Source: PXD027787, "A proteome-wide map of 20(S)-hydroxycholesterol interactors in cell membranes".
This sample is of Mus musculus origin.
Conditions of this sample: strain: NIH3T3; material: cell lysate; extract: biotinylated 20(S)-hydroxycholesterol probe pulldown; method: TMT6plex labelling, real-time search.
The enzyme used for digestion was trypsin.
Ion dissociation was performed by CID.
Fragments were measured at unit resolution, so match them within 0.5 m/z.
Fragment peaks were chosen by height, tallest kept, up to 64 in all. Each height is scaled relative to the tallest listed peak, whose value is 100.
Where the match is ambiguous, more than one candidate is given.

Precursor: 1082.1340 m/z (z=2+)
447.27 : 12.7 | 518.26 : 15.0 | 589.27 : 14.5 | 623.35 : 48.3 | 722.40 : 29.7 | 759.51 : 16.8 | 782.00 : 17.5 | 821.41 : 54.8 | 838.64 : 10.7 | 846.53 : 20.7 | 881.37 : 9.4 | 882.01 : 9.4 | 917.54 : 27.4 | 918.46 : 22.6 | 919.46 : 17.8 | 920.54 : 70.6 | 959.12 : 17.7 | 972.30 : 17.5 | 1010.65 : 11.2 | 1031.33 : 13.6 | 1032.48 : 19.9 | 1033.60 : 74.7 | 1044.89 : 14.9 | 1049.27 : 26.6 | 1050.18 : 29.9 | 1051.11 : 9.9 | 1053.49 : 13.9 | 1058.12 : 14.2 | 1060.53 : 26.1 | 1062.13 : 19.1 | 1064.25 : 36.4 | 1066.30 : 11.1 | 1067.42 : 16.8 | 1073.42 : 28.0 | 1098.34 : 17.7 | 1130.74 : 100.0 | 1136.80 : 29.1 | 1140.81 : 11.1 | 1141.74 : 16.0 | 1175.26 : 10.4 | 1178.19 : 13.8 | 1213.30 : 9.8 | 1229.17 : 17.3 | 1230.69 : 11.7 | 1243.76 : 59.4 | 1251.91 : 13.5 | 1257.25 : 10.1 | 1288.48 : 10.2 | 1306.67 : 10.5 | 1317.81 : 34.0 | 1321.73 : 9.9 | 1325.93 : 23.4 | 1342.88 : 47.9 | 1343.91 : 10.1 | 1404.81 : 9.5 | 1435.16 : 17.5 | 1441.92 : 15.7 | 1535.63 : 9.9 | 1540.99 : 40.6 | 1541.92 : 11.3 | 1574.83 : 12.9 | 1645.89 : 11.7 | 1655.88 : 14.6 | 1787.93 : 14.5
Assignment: (+229.16)-MFDVVVIGGGISGLAAAK(+229.16)
Confidence in the match: high, 99%
Molecular formula: C93[13C]8H169N21[15N]2O26S; Matched intensity: 54%; Backbone bonds with an ion: 12 of 17; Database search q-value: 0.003; Taxon: Mus musculus; Specificity: one end was not made by the enzyme; Order taken from the database: M1-F2, G8-I11, G13-L14
Peak labels: 447.27 y2, 518.26 y3, 589.27 y4, 623.35 b3, 722.40 b4, 759.51 y6, 821.41 b5, 846.53 y7, 920.54 b6, 1033.60 b7, 1073.42 precursor-H2O++, 1130.74 y11, 1243.76 y12, 1317.81 b11, 1342.88 y13, 1343.91 y13 13C, 1404.81 b12, 1441.92 y14, 1540.99 y15, 1541.92 y15 13C, 1574.83 b14, 1645.89 b15, 1655.88 y16, 1787.93 b17